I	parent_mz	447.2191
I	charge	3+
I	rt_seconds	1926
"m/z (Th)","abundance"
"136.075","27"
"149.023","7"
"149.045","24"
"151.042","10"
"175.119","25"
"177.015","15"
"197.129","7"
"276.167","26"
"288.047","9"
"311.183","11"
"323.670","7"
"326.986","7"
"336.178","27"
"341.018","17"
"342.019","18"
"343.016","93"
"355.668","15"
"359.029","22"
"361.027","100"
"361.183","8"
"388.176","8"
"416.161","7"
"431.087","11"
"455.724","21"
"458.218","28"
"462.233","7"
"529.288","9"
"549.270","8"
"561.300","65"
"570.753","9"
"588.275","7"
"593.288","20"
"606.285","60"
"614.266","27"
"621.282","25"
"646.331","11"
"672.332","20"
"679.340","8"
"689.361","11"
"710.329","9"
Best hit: RPGM(ox)YIGSTGER (prob. 99%)
PTMs: oxidation on M4
Theoretical neutral mass: 1338.6350 Da
Error: +0.3 ppm
Matched intensity: 26%
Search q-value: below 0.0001
From protein: DNA gyrase subunit B (gyrB, P9WG45)
Position in protein: 29-40
Precursor neutral mass: 1338.635 Da
Residues the ladder does not order: R1-G3, G7-S8, G10-E11
Peak labels:
| m/z | ion |
|---|---|
| 136.075 | Imm-Y |
| 175.119 | y1+ |
| 311.183 | b3+ |
| 361.183 | y3+ |
| 458.218 | b4+ |
| 462.233 | y4+ |
| 588.275 | y6-H2O+ |
| 593.288 | a5+ |
| 606.285 | y6+ |
| 621.282 | b5+ |

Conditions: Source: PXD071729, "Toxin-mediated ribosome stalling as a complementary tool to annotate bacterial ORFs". This sample is of Mycobacterium tuberculosis H37Rv origin. The protease used was trypsin. The experiment used Orbitrap Eclipse as its mass spectrometer.